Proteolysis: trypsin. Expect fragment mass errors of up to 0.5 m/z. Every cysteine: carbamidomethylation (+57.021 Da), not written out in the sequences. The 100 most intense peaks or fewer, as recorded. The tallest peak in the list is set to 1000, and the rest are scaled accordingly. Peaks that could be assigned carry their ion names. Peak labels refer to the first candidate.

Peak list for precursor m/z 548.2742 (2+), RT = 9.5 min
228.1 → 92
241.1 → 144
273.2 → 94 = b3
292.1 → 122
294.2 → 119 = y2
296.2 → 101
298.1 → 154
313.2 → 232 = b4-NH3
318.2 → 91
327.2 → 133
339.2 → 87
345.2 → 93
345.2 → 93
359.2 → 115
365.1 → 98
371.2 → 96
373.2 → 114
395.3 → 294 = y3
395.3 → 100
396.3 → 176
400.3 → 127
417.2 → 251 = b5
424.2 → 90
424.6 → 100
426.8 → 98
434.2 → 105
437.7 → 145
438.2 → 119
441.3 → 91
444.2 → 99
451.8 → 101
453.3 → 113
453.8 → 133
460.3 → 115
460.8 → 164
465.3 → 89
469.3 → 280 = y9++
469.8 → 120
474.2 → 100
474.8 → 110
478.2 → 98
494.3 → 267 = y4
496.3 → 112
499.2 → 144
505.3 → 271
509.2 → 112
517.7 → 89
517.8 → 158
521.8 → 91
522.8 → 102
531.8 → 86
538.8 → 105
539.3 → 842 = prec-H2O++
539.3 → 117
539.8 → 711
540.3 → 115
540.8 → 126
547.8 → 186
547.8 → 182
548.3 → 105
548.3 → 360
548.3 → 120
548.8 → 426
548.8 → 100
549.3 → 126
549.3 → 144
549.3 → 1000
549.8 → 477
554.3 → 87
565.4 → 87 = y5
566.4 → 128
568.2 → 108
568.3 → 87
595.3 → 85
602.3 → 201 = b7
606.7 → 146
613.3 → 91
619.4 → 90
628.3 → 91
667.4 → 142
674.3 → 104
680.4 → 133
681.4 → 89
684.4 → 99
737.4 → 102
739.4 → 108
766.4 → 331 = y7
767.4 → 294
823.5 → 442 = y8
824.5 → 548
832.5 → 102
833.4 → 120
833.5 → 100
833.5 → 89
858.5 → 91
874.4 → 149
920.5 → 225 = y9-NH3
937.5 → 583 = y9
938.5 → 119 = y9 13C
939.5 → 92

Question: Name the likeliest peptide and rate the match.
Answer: {"SANGSNAVTFK": 0.99}

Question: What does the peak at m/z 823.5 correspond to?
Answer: m/z 823.5 is identified as y8, representing the last 8 residues (GSNAVTFK), charge 1+.

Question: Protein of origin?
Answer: Triosephosphate isomerase (TPI1, P00942), residues 211 to 221.

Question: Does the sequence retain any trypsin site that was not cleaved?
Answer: No missed cleavages.